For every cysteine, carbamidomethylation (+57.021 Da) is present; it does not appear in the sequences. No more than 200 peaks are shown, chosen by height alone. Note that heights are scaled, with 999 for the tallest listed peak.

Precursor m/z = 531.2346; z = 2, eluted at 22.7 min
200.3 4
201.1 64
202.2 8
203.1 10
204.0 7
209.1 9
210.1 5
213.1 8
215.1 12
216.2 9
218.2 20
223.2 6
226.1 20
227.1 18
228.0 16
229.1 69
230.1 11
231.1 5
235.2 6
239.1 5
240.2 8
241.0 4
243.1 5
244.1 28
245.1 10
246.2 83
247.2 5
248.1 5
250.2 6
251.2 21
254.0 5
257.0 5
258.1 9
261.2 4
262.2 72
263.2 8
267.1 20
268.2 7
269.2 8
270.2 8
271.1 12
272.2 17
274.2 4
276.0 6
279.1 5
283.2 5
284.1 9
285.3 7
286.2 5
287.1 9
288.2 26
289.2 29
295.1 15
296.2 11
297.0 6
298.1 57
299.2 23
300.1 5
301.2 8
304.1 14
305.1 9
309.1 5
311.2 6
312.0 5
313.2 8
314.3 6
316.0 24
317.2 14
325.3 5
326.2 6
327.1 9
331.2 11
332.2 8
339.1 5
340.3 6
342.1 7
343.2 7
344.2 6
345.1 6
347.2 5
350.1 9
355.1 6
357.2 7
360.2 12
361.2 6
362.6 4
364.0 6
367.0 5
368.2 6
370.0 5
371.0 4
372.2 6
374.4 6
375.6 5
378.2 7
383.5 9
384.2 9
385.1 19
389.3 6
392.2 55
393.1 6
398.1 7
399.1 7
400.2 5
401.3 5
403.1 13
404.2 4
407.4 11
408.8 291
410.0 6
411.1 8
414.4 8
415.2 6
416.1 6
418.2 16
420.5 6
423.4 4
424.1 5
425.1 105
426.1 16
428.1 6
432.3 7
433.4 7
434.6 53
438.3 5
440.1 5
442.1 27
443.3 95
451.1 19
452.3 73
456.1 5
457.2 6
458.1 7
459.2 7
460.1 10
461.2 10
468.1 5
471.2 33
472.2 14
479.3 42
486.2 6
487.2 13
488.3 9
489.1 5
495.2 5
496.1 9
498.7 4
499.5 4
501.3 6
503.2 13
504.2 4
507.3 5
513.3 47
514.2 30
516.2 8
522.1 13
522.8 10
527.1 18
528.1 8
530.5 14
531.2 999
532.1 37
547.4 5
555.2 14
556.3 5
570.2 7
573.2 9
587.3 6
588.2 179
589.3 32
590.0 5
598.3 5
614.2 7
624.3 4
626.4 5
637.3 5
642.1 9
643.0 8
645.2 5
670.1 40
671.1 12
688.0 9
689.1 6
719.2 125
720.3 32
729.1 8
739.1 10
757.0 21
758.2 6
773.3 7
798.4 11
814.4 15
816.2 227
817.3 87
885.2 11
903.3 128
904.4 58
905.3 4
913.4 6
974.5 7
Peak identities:
408.8,y6++
816.2,y6
588.2,y4
903.3,y7
719.2,y5
425.1,y3
443.3,y7-H2O++
817.3,y6 13C
246.2,b3
452.3,y7++
262.2,y2
904.4,y7 13C
720.3,y5 13C
589.3,y4 13C
244.1,y2-H2O
426.1,y3 13C
974.5,y8
Suggested sequence: SASPMYYDK
Conf.: high
Lower-ranked matches: none
Mods: none; Elemental formula: C47H68N10O16S; Mass error: +1.0 ppm; Explained intensity: 35%; Backbone bonds with an ion: 7 of 8; Organism: Bacillus subtilis; Neutral mass: 1060.455 Da

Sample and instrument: This sample is of Bacillus subtilis subsp. subtilis NCIB 3610 = ATCC 6051 = DSM 10 origin. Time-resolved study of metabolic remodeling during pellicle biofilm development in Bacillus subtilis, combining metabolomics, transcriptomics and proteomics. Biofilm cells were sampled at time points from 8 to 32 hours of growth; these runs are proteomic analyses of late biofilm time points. Experimental condition: strain: NCIB 3610; material: pellicle biofilm cells; time: 32 h. Protein cleavage by trypsin. These are HCD spectra. Fragment masses are of low resolution, good to about 0.5 m/z.